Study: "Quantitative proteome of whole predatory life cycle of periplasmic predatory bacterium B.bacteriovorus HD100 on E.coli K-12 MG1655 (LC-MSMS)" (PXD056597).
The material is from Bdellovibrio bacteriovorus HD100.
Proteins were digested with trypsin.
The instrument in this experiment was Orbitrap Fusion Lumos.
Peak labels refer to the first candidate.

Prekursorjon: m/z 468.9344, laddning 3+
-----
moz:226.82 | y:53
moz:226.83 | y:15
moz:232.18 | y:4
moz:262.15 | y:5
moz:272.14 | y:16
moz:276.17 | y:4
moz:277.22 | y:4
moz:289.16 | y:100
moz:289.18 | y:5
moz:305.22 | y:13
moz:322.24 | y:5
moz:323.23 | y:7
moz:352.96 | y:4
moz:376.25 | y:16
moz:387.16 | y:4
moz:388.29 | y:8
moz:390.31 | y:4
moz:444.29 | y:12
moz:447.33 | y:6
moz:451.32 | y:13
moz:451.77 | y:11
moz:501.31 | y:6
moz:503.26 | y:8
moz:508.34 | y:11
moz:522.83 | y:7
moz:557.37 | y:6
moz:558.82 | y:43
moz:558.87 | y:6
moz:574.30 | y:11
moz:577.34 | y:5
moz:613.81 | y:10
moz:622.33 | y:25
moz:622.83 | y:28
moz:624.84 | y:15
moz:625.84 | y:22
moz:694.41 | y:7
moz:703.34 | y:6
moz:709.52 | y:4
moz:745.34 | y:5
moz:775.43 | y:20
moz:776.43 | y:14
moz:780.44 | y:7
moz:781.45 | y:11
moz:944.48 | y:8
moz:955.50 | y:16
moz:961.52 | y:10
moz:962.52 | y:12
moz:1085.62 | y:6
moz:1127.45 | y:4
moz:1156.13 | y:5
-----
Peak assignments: 289.16: y(2) +NR | 503.26: y(4) +VD | 574.30: y(5) +A | 703.34: y(6) +E | 944.48: y(8) +IQ | 451.77: b(5)++ | 501.31: b(6)++ +V | 558.82: b(7)++ +D | 272.14: y(2)-NH3 | 387.16: y(3)-NH3 | 557.37: b(2)-NH3 | 305.22: cleaved tag
Call: (+304.21)-RIQEAVDNR
Probability correct: 99%
Bonds covered: 6 of 8
From protein: histidine kinase (Bd1657, Q6MMH4)
Residues: 206-214
Taxon: Bdellovibrio bacteriovorus
Measured neutral mass: 1403.781 Da
Stretches of unproven order: I2-Q3, N8-R9